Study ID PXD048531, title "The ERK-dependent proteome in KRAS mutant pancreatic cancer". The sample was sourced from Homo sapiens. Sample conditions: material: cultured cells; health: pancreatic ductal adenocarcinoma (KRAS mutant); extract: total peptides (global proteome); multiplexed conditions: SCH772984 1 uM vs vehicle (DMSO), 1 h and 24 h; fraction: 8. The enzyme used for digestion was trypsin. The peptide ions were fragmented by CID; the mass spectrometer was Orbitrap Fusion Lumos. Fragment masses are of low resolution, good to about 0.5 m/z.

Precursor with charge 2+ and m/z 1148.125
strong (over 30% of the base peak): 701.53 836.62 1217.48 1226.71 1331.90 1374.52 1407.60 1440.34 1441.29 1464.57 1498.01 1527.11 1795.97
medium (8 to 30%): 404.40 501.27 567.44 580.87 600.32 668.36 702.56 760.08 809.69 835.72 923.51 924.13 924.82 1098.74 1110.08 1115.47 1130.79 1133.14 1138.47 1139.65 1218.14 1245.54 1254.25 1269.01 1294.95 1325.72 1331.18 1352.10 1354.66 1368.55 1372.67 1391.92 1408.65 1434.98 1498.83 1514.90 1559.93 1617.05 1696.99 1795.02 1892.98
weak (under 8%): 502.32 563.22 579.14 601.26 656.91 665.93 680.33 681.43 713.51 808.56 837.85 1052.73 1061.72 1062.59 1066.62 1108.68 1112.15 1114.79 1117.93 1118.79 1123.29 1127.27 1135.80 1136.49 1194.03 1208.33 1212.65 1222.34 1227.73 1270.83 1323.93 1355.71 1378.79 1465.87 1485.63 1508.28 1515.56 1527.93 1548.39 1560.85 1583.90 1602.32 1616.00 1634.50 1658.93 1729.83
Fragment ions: 501.27 y4, 600.32 y5, 713.51 y6, 923.51 y8, 1138.47 y10, 1616.00 y14, 567.44 b2, 680.33 b3, 1372.67 b9, 1795.02 b13, 1226.71 b8-H2O, 1354.66 b9-H2O, 404.40 b1 or y3, 502.32 y4 isotope, 601.26 y5 isotope, 1227.73 b8-H2O isotope
Best match: (+304.21)-VYIGSFWSQPLLVPDNR
P(correct): 90%
Elemental formula: C102[13C]7H164N24[15N]2O28; Bonds covered: 7 of 16; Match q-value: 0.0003; From protein: EH domain-containing protein 2 (EHD2, Q9NZN4); Precursor neutral mass: 2294.235 Da